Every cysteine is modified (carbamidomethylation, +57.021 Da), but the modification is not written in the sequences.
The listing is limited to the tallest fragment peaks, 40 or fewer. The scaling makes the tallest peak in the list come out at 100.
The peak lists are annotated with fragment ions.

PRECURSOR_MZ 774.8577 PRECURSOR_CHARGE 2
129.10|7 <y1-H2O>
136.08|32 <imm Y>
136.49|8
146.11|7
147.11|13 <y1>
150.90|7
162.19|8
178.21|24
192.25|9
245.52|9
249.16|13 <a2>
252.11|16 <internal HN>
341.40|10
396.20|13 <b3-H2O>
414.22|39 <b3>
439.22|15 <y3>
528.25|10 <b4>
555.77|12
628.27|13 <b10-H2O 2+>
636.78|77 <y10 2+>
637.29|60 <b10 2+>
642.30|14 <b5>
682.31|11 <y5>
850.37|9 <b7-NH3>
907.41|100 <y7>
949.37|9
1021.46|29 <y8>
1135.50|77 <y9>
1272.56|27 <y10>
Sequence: YIHNNPQQDYEK (confident)
Modified residues: none
Molecular formula: C68H97N19O23
Monoisotopic mass: 1547.7005 Da
Precursor error: +0.2 ppm
Intensity explained: 85%
Taxon: Trichoplusia ni
Residues the ladder does not order: Y1-I2, P6-Q7, Q8-D9

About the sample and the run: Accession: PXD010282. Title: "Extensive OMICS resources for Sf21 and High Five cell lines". The study's record names Spodoptera frugiperda and Trichoplusia ni. Proteins were cut into peptides with trypsin. Fragment m/z values are singly charged equivalents where a charge could be assigned, and as recorded otherwise.